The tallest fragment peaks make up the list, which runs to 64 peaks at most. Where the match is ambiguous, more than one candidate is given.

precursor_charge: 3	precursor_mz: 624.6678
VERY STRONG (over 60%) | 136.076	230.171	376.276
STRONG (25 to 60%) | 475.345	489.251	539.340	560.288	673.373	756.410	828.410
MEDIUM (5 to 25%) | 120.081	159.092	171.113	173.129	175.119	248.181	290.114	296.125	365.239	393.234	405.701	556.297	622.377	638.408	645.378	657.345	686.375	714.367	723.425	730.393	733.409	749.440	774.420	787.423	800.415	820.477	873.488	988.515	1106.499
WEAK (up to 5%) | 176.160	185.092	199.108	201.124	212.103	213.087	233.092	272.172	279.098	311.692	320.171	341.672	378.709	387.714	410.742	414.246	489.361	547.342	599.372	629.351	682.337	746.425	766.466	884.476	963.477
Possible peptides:
#1 (+229.16)-GSDALTVDPTM(+15.99)YK(+229.16) - near certain
Modifications: a TMT 6/10/11-plex tag on the N-terminus, oxidation on M11 and a TMT 6/10/11-plex tag on K13; Monoisotopic mass: 1870.9752 Da; Precursor mass error: +3.4 ppm; Bonds covered: 10 of 12; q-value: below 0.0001; Protein: Glycine receptor subunit beta (Glrb, P48168); Location: 124-136; Taxon: Mus musculus; Neutral mass: 1870.982 Da
Assigned peaks: 136.076 -> Y immonium | 171.113 -> int(PT-CO) | 173.129 -> int(TV-CO) | 185.092 -> int(DP-CO) | 199.108 -> int(PT) | 201.124 -> int(TV) | 213.087 -> int(DP) | 230.171 -> tag ion | 376.276 -> y1 | 489.251 -> b3 | 539.340 -> y2 | 560.288 -> b4 | 622.377 -> y3-CH4SO | 645.378 -> a5 | 673.373 -> b5 | 686.375 -> y3 | 723.425 -> y4-CH4SO | 746.425 -> a6 | 756.410 -> b6-H2O | 774.420 -> b6 | 787.423 -> y4 | 820.477 -> y5-CH4SO | 873.488 -> b7 | 884.476 -> y5 | 988.515 -> b8

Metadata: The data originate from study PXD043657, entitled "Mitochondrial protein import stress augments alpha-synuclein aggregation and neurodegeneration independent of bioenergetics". The sample comes from Mus musculus. Enzyme: trypsin. The peptides were measured on Orbitrap Fusion Lumos.